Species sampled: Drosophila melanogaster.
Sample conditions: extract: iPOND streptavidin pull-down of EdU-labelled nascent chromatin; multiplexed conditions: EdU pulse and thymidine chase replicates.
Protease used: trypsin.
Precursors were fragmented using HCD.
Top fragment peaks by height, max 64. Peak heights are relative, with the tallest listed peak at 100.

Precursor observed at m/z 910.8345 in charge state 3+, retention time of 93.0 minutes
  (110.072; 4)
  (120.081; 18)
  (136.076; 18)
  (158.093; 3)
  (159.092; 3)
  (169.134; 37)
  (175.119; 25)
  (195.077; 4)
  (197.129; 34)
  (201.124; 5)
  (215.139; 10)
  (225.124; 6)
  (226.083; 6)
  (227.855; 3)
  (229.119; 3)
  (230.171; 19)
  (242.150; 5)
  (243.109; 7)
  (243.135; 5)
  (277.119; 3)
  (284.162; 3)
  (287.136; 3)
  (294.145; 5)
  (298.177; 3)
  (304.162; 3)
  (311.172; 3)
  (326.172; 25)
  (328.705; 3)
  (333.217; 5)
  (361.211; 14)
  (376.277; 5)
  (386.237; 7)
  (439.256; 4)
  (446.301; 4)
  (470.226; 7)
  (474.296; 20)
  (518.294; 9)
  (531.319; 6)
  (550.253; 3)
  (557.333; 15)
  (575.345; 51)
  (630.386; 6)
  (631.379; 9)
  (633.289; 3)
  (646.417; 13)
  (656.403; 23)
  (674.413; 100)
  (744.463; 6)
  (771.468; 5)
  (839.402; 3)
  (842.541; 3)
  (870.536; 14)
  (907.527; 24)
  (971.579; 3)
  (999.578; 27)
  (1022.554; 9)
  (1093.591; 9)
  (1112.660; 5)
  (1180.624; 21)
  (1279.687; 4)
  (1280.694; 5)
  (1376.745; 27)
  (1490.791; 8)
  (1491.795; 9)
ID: [TMT6plex]-MITVPVELQNPVSADYLLTLER
Confidence in the match: very strong, 99%
Elemental formula: C120[13C]4H205N28[15N]O37S; Matched intensity: 89%; Bonds covered: 20 of 21; Source protein: RE03721p (Timm29, Q9W4R8); Position in protein: 98-119; Neutral mass: 2729.482 Da; Residues the ladder does not order: T19-L20
Fragment annotation:
* 136.076 = immonium Y
* 158.093 = y1-NH3+
* 169.134 = VP-CO internal
* 175.119 = y1+
* 197.129 = VP internal
* 201.124 = TV internal
* 215.139 = IT internal
* 225.124 = EL-H2O internal
* 229.119 = VE internal
* 230.171 = intact tag
* 242.150 = LQ internal
* 243.109 = QN internal
* 243.135 = EL internal
* 284.162 = PVS internal
* 287.136 = y2-NH3+
* 298.177 = TVP internal
* 304.162 = y2+
* 311.172 = NPV internal
* 326.172 = PVE internal
* 333.217 = a1+
* 361.211 = b1+
* 439.256 = PVEL internal
* 446.301 = a2+
* 470.226 = PVSAD internal
* 474.296 = b2+
* 518.294 = y4+
* 557.333 = b3-H2O+
* 575.345 = b3+
* 631.379 = y5+
* 633.289 = PVSADY internal
* 646.417 = a4+
* 656.403 = b4-H2O+
* 674.413 = b4+
* 744.463 = y6+
* 771.468 = b5+
* 842.541 = a6+
* 870.536 = b6+
* 907.527 = y7+
* 971.579 = a7+
* 999.578 = b7+
* 1022.554 = y8+
* 1093.591 = y9+
* 1112.660 = b8+
* 1180.624 = y10+
* 1279.687 = y11+
* 1280.694 = y11+ iso1
* 1376.745 = y12+
* 1490.791 = y13+
* 1491.795 = y13+ iso1